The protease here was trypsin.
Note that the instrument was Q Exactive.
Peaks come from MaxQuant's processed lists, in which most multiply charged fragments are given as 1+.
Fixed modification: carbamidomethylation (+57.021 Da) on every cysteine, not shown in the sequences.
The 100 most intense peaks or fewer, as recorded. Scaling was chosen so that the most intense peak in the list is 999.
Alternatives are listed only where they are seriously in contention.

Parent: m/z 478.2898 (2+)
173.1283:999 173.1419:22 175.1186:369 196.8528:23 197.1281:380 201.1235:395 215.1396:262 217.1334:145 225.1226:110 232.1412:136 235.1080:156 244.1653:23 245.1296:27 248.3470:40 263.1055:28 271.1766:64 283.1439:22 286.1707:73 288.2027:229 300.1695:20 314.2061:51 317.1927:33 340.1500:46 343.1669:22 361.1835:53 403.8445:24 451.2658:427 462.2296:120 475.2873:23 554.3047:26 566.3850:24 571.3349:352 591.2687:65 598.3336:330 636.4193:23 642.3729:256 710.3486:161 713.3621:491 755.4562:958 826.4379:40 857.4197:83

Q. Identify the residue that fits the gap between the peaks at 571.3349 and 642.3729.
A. The two peaks differ by 71.0380; this matches alanine (A), residue mass 71.0371.

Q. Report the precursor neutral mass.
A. First m/z − 1.00728, then × 2: 954.565 Da.

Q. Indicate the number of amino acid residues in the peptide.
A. The peptide has 8 residues.

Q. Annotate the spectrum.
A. 175.1186 [y_1 +R], 288.2027 [y_2 +L], 571.3349 [y_4 +PW], 286.1707 [y_4^2], 642.3729 [y_5 +A], 755.4562 [y_6 +L], 201.1235 [b_2 +TV], 314.2061 [b_3 +L], 271.1766 [y_2-17], 554.3047 [y_4-17], 173.1283 [a_2], 300.1695 [internal WL]

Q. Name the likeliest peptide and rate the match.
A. TVLAPWLR, high, 99%

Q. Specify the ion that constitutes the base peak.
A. It is a_2 at m/z 173.1283: the first 2 residues (TV), charge 1+, minus CO.

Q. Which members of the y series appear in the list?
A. y1, y2, y4, y5 and y6.

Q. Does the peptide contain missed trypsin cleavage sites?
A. No missed cleavages.